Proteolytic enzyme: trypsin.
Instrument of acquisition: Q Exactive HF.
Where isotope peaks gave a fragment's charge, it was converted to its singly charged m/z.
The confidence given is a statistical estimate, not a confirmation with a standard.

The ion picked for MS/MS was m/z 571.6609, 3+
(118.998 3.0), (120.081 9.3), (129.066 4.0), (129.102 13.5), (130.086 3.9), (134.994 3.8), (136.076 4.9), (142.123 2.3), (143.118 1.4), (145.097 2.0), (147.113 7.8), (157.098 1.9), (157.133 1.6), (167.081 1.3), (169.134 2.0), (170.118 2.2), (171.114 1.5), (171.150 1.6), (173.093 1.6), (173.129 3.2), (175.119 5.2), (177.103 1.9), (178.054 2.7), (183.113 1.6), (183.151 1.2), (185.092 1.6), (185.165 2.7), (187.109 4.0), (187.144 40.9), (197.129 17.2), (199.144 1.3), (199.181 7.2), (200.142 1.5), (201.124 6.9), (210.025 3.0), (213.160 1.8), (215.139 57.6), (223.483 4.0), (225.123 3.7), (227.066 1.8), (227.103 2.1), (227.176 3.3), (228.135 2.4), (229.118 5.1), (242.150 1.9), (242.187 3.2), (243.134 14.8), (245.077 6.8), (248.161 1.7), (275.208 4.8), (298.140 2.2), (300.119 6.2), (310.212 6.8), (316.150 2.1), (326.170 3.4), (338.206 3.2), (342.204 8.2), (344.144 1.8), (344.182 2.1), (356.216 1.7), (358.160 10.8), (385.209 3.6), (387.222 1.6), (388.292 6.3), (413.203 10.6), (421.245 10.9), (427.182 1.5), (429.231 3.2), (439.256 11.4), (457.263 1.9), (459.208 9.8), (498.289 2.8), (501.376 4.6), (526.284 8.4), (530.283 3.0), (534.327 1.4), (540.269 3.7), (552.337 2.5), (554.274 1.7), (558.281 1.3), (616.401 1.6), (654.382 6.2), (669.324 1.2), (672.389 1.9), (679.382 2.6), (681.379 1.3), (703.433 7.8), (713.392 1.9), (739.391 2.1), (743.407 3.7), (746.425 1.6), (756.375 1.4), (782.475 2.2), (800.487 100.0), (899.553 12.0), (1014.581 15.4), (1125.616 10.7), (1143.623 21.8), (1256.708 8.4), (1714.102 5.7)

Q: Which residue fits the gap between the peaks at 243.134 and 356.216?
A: The spacing of 113.082 matches leucine or isoleucine (L/I), whose residue mass is 113.084.

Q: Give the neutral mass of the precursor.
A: 1711.961 Da. Working: subtract the proton mass 1.00728 from the m/z, then multiply by 3.

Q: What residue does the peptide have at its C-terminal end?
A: Lysine [K].

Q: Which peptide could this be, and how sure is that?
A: EIITIEDVPSDILKK
Match probability: 0.99
Competing matches: none in contention

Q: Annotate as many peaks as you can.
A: 129.102 -> y1-H2O+, 130.086 -> y1-NH3+, 147.113 -> y1+, 157.098 -> internal PS-CO, 167.081 -> internal PS-H2O, 169.134 -> internal VP-CO, 185.092 -> internal PS, 197.129 -> internal VP, 199.181 -> internal II-CO, 201.124 -> internal DI-CO, 215.139 -> a2+, 225.123 -> b2-H2O+, 227.066 -> internal ED-H2O, 227.176 -> internal II, 229.118 -> internal DI, 242.187 -> internal LK, 243.134 -> b2+, 245.077 -> internal ED, 275.208 -> y2+, 298.140 -> internal SDI-H2O, 300.119 -> internal PSD, 316.150 -> internal SDI, 326.170 -> internal TIE-H2O, 338.206 -> b3-H2O+, 342.204 -> internal DIL, 344.144 -> internal EDV, 344.182 -> internal TIE, 356.216 -> b3+, 358.160 -> internal IED, 388.292 -> y3+, 413.203 -> internal PSDI, 429.231 -> internal SDIL, 439.256 -> b4-H2O+, 457.263 -> b4+, 459.208 -> internal TIED, 501.376 -> y4+, 526.284 -> internal PSDIL, 552.337 -> b5-H2O+, 616.401 -> y5+, 654.382 -> internal PSDILK, 679.382 -> y12++, 681.379 -> b6-H2O+, 703.433 -> y6+, 782.475 -> y7-H2O+, 800.487 -> y7+, 899.553 -> y8+, 1014.581 -> y9+, 1125.616 -> y10-H2O+, 1143.623 -> y10+, 1256.708 -> y11+

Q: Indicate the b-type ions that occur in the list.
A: b2, b3 and b4.

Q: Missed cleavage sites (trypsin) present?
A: missed=1; after K14.